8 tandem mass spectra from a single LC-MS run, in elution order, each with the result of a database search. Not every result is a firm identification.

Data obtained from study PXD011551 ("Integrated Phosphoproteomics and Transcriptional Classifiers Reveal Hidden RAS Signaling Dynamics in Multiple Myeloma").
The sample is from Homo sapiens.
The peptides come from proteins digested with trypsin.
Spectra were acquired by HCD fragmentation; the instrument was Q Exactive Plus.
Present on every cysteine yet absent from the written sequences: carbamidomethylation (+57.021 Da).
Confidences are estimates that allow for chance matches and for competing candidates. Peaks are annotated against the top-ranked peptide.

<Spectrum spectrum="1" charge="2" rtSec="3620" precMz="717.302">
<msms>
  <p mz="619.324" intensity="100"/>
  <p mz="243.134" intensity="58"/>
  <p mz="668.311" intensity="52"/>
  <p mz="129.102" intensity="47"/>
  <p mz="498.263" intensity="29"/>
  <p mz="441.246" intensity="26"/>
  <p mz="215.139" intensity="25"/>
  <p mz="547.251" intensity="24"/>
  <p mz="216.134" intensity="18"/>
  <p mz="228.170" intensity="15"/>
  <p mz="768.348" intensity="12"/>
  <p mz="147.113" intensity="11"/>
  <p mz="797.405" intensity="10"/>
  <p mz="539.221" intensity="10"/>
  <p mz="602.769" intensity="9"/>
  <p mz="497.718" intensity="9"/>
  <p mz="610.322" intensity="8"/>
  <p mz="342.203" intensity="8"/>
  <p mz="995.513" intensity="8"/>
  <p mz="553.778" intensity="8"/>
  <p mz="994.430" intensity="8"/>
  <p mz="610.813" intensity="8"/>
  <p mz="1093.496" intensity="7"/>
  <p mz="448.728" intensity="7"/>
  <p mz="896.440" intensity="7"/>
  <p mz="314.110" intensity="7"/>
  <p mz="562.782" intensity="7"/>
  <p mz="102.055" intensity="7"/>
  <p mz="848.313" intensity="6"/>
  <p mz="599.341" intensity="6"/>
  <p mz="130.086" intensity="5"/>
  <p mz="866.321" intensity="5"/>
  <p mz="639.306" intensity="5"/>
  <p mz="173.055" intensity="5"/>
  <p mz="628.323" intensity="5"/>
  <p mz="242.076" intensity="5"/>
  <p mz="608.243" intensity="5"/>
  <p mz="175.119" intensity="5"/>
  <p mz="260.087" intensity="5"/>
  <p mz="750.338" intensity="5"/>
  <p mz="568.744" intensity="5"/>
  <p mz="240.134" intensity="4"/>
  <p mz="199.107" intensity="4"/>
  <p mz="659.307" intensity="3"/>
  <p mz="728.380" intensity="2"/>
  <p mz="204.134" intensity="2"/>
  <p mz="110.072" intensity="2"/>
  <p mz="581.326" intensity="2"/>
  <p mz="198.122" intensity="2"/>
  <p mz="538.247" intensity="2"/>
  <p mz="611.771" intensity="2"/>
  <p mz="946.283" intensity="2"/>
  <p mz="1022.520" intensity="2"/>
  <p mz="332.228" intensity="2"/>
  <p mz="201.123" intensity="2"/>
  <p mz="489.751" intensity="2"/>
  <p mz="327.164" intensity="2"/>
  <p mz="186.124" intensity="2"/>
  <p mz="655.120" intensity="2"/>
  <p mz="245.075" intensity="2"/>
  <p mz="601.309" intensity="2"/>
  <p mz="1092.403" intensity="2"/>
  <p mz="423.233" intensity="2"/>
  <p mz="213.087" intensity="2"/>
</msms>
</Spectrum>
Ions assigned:
mz,ion
147.113,y1 +K
314.110,y2 +S(ph)
539.221,y4 +PQ
1092.403,y8
243.134,b2 +IE
342.203,b3 +V
599.341,b5 +KE
728.380,b6 +E
129.102,y1-H2O
130.086,y1-NH3
216.134,y2-H3PO4
441.246,y4-H3PO4
608.243,y5-H3PO4
866.321,y7-H3PO4
994.430,y8-H3PO4
497.718,y8-H3PO4^2
1093.496,y9-H3PO4
547.251,y9-H3PO4^2
611.771,y10-H3PO4^2
581.326,b5-H2O
797.405,b7-H3PO4
1022.520,b9-H3PO4
215.139,a2
668.311,precursor-H3PO4^2
228.170,internal VK
102.055,immonium E
Shortlist:
  IEVKEES(ph)PQS(ph)K, probability 99%
Mods: phosphorylation on S7 and phosphorylation on S10; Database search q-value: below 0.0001

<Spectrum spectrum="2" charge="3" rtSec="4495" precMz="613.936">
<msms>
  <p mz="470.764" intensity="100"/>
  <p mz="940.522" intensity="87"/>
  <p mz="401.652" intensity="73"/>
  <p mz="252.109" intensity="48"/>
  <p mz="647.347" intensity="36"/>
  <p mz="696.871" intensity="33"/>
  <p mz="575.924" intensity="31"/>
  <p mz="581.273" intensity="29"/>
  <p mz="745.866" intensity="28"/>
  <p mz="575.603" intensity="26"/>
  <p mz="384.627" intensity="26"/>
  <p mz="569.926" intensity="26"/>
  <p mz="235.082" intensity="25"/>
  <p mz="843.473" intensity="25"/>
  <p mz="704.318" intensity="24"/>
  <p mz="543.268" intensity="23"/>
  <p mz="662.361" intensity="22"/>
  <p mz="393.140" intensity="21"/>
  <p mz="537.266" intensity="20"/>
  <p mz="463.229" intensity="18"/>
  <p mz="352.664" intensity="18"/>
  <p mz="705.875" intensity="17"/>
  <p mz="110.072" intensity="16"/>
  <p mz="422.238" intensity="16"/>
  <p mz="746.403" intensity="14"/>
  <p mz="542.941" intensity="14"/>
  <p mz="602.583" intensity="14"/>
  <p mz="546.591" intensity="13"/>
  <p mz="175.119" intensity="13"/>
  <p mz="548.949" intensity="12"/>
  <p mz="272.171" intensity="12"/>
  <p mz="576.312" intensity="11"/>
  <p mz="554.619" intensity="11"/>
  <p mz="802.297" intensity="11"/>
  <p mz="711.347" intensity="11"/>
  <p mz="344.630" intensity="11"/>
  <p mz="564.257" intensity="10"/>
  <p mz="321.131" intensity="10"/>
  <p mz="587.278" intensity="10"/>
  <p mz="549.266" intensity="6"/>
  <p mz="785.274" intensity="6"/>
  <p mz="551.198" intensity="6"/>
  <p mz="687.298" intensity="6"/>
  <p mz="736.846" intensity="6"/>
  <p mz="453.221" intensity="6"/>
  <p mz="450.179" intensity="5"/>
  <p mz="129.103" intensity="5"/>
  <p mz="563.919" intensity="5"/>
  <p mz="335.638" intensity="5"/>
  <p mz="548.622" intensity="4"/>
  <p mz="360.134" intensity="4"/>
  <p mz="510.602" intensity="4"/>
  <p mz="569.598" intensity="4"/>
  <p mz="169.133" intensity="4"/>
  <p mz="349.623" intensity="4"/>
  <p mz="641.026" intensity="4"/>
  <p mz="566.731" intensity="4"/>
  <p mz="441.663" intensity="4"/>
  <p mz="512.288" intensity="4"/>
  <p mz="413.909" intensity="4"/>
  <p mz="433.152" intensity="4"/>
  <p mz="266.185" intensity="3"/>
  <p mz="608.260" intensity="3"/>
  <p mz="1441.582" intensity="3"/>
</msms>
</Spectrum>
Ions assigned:
mz,ion
175.119,y1 +R
463.229,y4 +NSS
576.312,y5 +L
647.347,y6 +A
843.473,y8 +PV
422.238,y8^2
940.522,y9 +P
470.764,y9^2
711.347,y13^2
575.924,y15^3 +HS(ph)
252.109,b2 +NH
360.134,b6^2
662.361,y13-H3PO4^2
235.082,b2-NH3
321.131,b3-H3PO4
802.297,b7-H3PO4
401.652,b7-H3PO4^2
450.179,b8-H3PO4^2
581.273,precursor-H3PO4^3
608.260,precursor-NH3^3
110.072,immonium H
Shortlist:
  NHS(ph)GSRT(ph)PPVALNSSR, probability 80%
  NHS(ph)GS(ph)RTPPVALNSSR, probability 15%
The fragments leave the site open.

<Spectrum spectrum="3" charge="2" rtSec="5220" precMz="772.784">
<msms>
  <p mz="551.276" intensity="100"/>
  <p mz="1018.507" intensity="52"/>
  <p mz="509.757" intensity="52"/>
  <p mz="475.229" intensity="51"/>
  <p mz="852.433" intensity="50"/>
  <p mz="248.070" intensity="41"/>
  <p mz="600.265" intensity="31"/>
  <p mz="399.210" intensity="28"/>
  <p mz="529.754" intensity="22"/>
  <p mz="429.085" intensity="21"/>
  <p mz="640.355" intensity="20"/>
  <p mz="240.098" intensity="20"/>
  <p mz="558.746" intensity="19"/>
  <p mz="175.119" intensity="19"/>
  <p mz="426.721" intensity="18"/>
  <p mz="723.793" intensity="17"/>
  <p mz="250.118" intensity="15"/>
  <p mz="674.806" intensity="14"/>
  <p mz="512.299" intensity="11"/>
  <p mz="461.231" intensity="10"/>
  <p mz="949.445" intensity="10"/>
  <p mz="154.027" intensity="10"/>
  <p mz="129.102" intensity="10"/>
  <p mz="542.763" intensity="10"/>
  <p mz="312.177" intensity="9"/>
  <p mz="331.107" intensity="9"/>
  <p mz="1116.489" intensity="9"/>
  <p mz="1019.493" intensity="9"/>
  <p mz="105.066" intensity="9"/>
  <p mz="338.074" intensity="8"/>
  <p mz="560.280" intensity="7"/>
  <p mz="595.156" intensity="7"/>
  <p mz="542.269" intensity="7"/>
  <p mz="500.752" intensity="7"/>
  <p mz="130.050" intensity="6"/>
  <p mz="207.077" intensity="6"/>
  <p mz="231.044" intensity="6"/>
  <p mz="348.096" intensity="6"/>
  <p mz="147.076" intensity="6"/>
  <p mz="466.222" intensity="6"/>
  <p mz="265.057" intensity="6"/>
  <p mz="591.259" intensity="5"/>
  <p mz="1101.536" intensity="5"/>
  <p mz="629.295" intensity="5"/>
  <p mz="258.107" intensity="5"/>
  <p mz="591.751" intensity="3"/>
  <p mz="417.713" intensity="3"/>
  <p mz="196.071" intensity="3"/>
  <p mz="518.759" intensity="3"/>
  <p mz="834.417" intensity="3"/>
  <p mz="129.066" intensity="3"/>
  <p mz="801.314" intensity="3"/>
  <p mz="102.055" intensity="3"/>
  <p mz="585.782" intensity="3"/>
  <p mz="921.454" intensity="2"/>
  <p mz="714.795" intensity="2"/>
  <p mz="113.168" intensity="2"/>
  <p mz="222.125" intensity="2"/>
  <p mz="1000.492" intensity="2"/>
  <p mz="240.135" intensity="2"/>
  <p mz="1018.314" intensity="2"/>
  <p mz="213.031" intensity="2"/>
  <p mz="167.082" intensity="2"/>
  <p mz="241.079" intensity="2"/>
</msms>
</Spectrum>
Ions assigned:
mz,ion
175.119,y1 +R
312.177,y2 +H
399.210,y3 +S
512.299,y4 +I
640.355,y5 +Q
852.433,y7 +PD
426.721,y7^2
1116.489,y9 +PS(ph)
558.746,y9^2
248.070,b2 +SC
429.085,b3 +T(ph)
834.417,y7-H2O
417.713,y7-H2O^2
921.454,y8-H3PO4
461.231,y8-H3PO4^2
1018.507,y9-H3PO4
509.757,y9-H3PO4^2
600.265,y10-H3PO4^2
331.107,b3-H3PO4
595.156,b5-H3PO4
723.793,precursor-H3PO4^2
265.057,internal PS(ph)
Shortlist:
  SCT(ph)PS(ph)PDQISHR, probability 99%
Mods: phosphorylation on T3 and phosphorylation on S5; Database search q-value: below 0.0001

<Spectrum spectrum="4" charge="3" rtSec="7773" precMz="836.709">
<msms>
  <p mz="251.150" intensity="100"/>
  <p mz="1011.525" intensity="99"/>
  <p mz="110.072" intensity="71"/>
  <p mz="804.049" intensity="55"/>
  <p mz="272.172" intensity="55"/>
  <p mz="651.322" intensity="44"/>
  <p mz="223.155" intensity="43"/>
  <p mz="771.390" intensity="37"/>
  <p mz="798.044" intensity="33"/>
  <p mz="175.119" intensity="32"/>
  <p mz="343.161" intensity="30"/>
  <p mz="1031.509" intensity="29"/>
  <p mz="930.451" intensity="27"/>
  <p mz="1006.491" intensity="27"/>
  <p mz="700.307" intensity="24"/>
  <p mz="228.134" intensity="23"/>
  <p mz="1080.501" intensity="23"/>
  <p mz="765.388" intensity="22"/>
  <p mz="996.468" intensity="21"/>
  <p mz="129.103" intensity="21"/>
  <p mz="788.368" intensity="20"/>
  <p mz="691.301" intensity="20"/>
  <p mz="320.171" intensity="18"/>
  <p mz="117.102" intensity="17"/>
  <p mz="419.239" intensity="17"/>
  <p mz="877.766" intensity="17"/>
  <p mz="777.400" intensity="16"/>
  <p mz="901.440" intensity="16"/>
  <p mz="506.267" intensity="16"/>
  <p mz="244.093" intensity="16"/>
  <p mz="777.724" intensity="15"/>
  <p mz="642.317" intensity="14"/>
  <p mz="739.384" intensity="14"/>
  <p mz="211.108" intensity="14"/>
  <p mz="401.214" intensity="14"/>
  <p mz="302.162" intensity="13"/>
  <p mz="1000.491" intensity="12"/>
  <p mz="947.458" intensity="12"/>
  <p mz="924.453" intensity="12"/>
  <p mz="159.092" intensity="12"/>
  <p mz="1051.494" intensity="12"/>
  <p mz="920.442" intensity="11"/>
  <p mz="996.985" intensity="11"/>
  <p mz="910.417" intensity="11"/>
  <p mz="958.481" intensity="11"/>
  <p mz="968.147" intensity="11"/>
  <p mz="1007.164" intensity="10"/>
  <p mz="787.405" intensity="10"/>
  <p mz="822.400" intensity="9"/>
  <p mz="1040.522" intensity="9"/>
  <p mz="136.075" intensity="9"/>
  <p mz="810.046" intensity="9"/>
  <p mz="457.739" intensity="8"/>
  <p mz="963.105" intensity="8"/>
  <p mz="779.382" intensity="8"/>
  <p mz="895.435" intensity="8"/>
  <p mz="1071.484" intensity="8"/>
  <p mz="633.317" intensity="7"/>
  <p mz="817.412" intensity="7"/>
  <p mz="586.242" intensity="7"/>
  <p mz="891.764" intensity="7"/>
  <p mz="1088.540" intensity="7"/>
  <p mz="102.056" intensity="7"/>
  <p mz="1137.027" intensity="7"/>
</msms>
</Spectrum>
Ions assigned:
mz,ion
175.119,y1 +R
401.214,y3 +PE
817.412,y7
457.739,y8^2 +P
1011.525,y9 +P
506.267,y9^2
788.368,y14^2
251.150,b2 +HL
739.384,y14-H3PO4^2
947.458,y18-H3PO4^2
1080.501,y20-H3PO4^2
1137.027,y21-H3PO4^2
320.171,b3-H3PO4
419.239,b4-H3PO4
586.242,b5-H2O
700.307,b13-H3PO4^2
223.155,a2
804.049,precursor-H3PO4^3
102.056,immonium E
110.072,immonium H
136.075,immonium Y
Shortlist:
  HLS(ph)VSSQNPGRSS(ph)PPPGYVPER, probability 70%
  HLS(ph)VSSQNPGRS(ph)SPPPGYVPER, probability 15%
  anything else, probability 15%
The fragments leave the site open.

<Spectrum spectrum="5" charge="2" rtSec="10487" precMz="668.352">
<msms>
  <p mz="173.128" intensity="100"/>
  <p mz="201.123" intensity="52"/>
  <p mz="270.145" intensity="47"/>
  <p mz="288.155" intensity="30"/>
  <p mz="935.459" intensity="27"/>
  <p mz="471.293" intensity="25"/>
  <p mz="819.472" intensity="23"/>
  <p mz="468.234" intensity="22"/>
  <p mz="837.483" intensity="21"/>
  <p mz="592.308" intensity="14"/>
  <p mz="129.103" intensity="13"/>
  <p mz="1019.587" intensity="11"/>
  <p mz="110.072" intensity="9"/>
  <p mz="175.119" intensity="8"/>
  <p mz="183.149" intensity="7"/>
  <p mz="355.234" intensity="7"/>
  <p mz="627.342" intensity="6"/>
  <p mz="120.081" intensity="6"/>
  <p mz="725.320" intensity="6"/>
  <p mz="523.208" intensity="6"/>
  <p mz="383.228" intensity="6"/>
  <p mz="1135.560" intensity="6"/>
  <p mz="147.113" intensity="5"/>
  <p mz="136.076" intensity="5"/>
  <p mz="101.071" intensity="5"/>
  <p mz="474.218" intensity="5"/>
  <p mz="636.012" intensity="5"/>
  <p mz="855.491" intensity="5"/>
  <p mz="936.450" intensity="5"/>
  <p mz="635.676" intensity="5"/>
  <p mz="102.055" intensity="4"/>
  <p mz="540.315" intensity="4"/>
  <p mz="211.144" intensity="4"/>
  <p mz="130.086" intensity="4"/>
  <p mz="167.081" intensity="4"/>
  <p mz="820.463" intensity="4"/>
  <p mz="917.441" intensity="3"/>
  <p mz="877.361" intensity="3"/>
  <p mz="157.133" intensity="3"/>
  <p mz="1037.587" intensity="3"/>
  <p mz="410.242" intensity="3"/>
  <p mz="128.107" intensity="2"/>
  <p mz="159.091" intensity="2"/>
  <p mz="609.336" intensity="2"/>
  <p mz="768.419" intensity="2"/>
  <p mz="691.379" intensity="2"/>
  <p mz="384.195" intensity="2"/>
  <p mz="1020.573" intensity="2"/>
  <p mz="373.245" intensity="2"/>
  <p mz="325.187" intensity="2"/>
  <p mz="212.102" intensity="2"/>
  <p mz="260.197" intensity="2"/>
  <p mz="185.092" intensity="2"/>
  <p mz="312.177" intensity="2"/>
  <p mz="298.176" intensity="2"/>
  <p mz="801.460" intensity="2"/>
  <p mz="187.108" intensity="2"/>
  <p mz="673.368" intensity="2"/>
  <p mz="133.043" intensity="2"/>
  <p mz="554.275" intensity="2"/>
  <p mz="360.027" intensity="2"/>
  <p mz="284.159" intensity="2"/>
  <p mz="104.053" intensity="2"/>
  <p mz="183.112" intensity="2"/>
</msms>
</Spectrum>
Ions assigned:
mz,ion
147.113,y1 +K
260.197,y2 +I
471.293,y4 +PN
725.320,y6 +SS(ph)
935.459,y8 +PL
468.234,y8^2
201.123,b2 +TV
288.155,b3 +S
129.103,y1-H2O
130.086,y1-NH3
540.315,y5-H3PO4
627.342,y6-H3PO4
837.483,y8-H3PO4
917.441,y8-H2O
183.112,b2-H2O
270.145,b3-H2O
383.228,b4-H2O
173.128,a2
183.149,internal LP-CO
187.108,internal VS
211.144,internal LP
212.102,internal PN
298.176,internal SLP
325.187,internal PNI
Shortlist:
  TVSLPLSS(ph)PNIK, probability 95%
Mods: phosphorylation on S8; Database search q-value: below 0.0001

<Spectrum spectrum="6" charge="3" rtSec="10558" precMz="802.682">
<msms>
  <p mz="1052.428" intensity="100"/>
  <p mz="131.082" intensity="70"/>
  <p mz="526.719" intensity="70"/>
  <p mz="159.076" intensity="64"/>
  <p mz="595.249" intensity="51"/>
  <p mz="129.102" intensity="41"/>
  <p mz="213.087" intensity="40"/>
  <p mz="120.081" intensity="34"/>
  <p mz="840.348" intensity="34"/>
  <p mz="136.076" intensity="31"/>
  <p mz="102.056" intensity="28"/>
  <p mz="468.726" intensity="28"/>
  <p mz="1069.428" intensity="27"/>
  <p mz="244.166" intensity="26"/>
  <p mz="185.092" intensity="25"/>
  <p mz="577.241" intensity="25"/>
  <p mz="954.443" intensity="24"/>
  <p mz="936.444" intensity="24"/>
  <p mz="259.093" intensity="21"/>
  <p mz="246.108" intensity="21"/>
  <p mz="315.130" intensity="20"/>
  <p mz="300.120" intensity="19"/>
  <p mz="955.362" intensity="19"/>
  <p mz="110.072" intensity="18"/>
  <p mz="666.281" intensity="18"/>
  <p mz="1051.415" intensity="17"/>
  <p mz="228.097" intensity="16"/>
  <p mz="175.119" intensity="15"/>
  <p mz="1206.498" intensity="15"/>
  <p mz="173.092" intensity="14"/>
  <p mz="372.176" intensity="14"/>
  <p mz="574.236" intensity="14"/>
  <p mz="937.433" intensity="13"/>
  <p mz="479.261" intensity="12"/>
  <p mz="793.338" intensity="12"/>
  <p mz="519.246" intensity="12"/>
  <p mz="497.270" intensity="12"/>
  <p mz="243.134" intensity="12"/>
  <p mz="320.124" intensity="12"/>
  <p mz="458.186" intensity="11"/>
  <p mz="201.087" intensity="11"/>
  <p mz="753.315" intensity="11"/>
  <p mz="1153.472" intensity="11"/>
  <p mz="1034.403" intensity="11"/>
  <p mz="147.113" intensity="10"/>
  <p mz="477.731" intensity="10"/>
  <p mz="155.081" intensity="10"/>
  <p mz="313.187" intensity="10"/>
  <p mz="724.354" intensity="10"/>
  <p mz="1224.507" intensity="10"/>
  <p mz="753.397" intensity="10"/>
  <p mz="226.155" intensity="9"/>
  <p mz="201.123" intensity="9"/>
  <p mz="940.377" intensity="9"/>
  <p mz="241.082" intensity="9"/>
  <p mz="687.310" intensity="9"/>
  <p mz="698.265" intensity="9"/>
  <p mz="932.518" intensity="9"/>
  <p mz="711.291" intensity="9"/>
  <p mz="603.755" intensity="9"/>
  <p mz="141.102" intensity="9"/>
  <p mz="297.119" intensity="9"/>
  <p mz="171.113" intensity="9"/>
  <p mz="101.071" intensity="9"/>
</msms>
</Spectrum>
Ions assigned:
mz,ion
147.113,y1 +K
244.166,y2 +P
595.249,y5 +PSS(ph)
666.281,y6 +A
753.315,y7 +S
840.348,y8 +S
1052.428,y10 +PD
526.719,y10^2
1153.472,y11 +T
577.241,y11^2
1224.507,y12 +A
159.076,b2 +SA
246.108,b3 +S
698.265,b7
940.377,b9 +IE
1069.428,b10 +E
129.102,y1-H2O
226.155,y2-H2O
313.187,y3-H3PO4
497.270,y5-H3PO4
954.443,y10-H3PO4
1034.403,y10-H2O
477.731,y10-H3PO4^2
1206.498,y12-H2O
603.755,y12-H2O^2
228.097,b3-H2O
315.130,b4-H2O
793.338,b8-H2O
1051.415,b10-H2O
131.082,a2
155.081,internal AT-H2O
173.092,internal AT
185.092,internal PS
213.087,internal PD
241.082,internal EE-H2O
243.134,internal IE
259.093,internal EE
300.120,internal PDS
372.176,internal IEE
458.186,internal PDSSA
102.056,immonium E
136.076,immonium Y
Shortlist:
  SASSYSDIEEIATPDSSAPSS(ph)PK, probability 95%
Mods: phosphorylation on S21

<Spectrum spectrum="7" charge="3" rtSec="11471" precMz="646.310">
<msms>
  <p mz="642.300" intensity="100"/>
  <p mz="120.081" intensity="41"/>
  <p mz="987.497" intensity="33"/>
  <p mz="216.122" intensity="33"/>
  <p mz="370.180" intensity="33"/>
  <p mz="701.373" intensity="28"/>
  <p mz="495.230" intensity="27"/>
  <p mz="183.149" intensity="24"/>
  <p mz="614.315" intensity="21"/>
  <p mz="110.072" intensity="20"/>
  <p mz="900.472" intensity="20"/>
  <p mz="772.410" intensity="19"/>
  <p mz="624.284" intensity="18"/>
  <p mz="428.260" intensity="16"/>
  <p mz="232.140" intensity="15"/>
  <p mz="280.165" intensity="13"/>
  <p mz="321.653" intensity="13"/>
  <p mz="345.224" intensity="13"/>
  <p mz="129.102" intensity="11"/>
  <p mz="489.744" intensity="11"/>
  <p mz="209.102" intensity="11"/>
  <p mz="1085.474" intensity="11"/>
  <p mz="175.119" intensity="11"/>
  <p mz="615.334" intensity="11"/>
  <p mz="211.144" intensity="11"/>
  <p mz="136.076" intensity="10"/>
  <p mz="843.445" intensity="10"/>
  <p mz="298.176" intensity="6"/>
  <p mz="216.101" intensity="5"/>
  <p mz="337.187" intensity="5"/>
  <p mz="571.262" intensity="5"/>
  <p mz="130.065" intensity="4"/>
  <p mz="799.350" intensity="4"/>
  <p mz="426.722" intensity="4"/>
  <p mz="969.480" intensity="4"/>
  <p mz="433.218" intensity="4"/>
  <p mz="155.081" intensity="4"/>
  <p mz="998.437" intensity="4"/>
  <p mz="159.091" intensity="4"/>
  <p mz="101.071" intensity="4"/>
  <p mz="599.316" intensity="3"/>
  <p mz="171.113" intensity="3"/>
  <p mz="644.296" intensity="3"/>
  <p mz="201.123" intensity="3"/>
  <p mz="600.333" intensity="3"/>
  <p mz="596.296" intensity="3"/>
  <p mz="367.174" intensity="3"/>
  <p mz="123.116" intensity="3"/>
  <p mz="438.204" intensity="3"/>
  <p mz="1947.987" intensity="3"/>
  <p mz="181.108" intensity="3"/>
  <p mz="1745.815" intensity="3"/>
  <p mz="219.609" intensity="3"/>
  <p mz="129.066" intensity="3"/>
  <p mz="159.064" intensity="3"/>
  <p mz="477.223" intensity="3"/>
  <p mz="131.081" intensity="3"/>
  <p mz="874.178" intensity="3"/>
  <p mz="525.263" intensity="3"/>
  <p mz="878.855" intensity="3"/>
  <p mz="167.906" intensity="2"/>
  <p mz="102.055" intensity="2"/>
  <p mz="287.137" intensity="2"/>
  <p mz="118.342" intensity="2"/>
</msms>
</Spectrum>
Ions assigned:
mz,ion
175.119,y1 +R
232.140,y2 +G
345.224,y3 +L
799.350,y6 +SWT(ph)
998.437,y9 +GAA
1085.474,y10 +S
209.102,b2 +HA
367.174,b4 +SA
438.204,b5 +A
219.609,b5^2
495.230,b6 +G
642.300,b7 +F
321.653,b7^2
370.180,b8^2 +P
426.722,b9^2 +L
428.260,y4-H3PO4
701.373,y6-H3PO4
772.410,y7-H3PO4
843.445,y8-H3PO4
900.472,y9-H3PO4
987.497,y10-H3PO4
599.316,y12-H3PO4^2
477.223,b6-H2O
624.284,b7-H2O
489.744,b11-H2O^2
525.263,b12-H2O^2
181.108,a2
101.071,internal AG-CO
129.066,internal AG
171.113,internal LG
183.149,internal PL-CO
201.123,internal LS
211.144,internal PL
280.165,internal PLS-H2O
287.137,internal SAAG
298.176,internal PLS
110.072,immonium H
120.081,immonium F
159.091,immonium W
Shortlist:
  HASAAGFPLSGAASWT(ph)LGR, probability 75%
  HASAAGFPLSGAAS(ph)WTLGR, probability 25%
The fragments leave the site open.

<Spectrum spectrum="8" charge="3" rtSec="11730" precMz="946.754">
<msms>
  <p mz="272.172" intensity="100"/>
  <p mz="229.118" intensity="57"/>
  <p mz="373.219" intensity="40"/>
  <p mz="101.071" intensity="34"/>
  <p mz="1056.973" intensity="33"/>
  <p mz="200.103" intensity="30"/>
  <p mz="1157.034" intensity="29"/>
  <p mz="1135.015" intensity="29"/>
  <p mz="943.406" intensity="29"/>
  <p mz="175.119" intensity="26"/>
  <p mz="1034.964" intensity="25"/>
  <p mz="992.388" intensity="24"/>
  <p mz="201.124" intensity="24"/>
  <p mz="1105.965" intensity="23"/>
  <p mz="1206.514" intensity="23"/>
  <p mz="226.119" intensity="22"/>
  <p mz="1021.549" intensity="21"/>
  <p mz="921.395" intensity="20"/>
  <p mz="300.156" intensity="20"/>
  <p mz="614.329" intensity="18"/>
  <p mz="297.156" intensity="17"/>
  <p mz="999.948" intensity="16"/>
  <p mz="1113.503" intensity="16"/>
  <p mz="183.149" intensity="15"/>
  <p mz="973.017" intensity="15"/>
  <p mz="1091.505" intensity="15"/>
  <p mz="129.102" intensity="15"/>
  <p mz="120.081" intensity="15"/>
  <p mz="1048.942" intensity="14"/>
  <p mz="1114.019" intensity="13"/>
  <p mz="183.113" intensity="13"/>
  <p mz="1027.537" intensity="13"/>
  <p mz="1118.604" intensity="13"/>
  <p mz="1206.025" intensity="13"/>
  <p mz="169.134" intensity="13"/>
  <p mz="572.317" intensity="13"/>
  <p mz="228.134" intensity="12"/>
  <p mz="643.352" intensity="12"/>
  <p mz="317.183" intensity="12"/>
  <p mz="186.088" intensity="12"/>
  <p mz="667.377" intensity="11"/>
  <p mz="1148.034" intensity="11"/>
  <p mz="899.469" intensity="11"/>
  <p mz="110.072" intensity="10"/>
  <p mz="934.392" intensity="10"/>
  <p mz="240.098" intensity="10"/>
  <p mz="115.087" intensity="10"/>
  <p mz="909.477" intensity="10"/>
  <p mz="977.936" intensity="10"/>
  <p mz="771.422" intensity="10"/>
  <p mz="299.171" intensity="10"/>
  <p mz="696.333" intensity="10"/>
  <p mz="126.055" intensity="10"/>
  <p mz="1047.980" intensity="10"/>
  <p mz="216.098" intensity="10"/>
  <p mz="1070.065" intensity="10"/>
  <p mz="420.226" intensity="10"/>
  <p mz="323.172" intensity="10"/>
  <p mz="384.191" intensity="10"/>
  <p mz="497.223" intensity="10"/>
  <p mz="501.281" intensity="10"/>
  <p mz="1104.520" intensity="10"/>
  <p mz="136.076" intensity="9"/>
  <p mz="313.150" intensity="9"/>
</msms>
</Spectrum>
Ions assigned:
mz,ion
175.119,y1 +R
272.172,y2 +P
1048.942,y17^2
1105.965,y18^2 +N
1206.025,y20^2 +SL
229.118,b2 +LD
300.156,b3 +A
943.406,y16-H3PO4^2
999.948,y17-H3PO4^2
1056.973,y18-H3PO4^2
1157.034,y20-H3PO4^2
201.124,a2
101.071,immonium Q
120.081,immonium F
136.076,immonium Y
Shortlist:
  LDAQSLNLSQEDFDRYMSGQTS(ph)PR, probability 70%
  LDAQSLNLSQEDFDRYMS(ph)GQTSPR, probability 10%
  anything else, probability 20%
The fragments leave the site open.